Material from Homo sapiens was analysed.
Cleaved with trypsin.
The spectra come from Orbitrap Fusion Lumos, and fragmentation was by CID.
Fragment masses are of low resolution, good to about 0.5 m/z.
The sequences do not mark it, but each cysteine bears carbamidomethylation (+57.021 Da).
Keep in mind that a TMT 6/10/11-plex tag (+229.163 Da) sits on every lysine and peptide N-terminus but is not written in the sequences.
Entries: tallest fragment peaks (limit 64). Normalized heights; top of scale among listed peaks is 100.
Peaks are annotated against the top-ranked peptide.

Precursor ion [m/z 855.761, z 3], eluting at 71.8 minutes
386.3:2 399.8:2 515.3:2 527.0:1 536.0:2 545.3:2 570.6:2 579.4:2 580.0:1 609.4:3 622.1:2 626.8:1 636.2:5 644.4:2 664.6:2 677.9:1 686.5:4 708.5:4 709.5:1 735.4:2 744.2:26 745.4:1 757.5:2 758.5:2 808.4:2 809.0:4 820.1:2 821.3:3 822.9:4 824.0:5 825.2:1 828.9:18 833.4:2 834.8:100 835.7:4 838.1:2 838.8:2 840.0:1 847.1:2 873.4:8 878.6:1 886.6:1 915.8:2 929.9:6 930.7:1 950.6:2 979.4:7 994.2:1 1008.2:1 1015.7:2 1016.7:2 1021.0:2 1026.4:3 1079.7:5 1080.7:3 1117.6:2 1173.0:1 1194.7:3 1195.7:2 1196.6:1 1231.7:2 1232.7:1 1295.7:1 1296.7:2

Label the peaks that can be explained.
[(399.8, "b_5(2+)"), (536.0, "b_8(2+)"), (579.4, "b_9(2+)"), (609.4, "y_5"), (636.2, "b_10(2+)"), (686.5, "b_11(2+)"), (708.5, "y_6"), (709.5, "y_6 isotope"), (744.2, "b_12(2+)"), (873.4, "b_14(2+)"), (950.6, "y_8"), (1079.7, "y_9"), (1080.7, "y_9 isotope"), (1194.7, "y_10"), (1195.7, "y_10 isotope"), (1295.7, "y_11")]

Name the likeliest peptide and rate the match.
REPGENGTSLTDEELVTM(ox)SVR
Estimated confidence: 99%
Other candidates: -

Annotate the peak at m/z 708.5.
m/z 708.5 represents y_6, namely the last 6 residues (VTMSVR), charge 1+.

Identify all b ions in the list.
b5, b8, b9, b10, b11, b12 and b14.